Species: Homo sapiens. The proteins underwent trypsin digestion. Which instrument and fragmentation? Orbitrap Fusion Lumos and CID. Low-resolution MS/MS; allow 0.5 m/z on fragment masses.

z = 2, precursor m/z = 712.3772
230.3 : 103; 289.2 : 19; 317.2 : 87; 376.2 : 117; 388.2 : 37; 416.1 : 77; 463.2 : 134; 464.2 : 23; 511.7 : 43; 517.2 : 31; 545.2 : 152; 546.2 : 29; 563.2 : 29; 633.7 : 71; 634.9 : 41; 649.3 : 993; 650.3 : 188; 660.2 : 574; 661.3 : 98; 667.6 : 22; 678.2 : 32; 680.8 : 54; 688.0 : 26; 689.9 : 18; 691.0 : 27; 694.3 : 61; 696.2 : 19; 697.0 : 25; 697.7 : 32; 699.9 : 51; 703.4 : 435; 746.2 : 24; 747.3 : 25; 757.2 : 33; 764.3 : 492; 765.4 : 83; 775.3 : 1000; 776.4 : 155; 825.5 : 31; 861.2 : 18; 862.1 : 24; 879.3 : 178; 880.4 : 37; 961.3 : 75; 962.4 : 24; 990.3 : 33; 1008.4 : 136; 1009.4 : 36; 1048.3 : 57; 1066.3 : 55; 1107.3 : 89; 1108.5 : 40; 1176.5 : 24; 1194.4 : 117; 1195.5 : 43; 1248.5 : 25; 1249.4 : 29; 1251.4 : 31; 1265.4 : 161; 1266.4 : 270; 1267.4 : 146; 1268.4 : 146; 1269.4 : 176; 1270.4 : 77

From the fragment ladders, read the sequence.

The precursor ion at m/z 712.3772 carries charge 2+, so its neutral mass is 1422.740 Da.

y series, read from the C-terminus, starting from water plus a proton (19.018):
y1 376.2: +357.2 = K(+229.16)
y2 463.2: +87.0 = S
y3 649.3: +186.1 = W
y4 764.3: +115.0 = D
y5 879.3: +115.0 = D
y6 1008.4: +129.1 = E
y7 1107.3: +98.9 = V
MH+ minus the last y ion: 316.4 = S with the terminal +229.16

b ladder, read from the N-terminal end, beginning with a proton (1.007):
b1 317.2: +316.2 = S with the terminal +229.16
b2 416.1: +98.9 = V
b3 545.2: +129.1 = E
b4 660.2: +115.0 = D
b5 775.3: +115.1 = D
b6 961.3: +186.0 = W
b7 1048.3: +87.0 = S
From the final b ion to the full peptide (MH+, water subtracted): 357.4 = K(+229.16)

Peptide matched to the spectrum: (+229.16)-SVEDDWSK(+229.16), computed mass 1422.740 Da.

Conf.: almost certain
Explained peaks: y1 +K(+229.16) (376.2) | y2 +S (463.2) | y3 +W (649.3) | y4 +D (764.3) | y5 +D (879.3) | y6 +E (1008.4) | y7 +V (1107.3) | b1 +(+229.16)-S (317.2) | b2 +V (416.1) | b3 +E (545.2) | b4 +D (660.2) | b5 +D (775.3) | b6 +W (961.3) | b7 +S (1048.3) | y6-H2O (990.3) | b5-H2O (757.2) | a1 (289.2) | a2 (388.2) | a3 (517.2) | precursor-H2O²⁺ (703.4) | y2+i (464.2) | b3+i (546.2) | y3+i (650.3) | b4+i (661.3) | y4+i (765.4) | b5+i (776.4) | y5+i (880.4) | b6+i (962.4) | y6+i (1009.4) | y7+i (1108.5)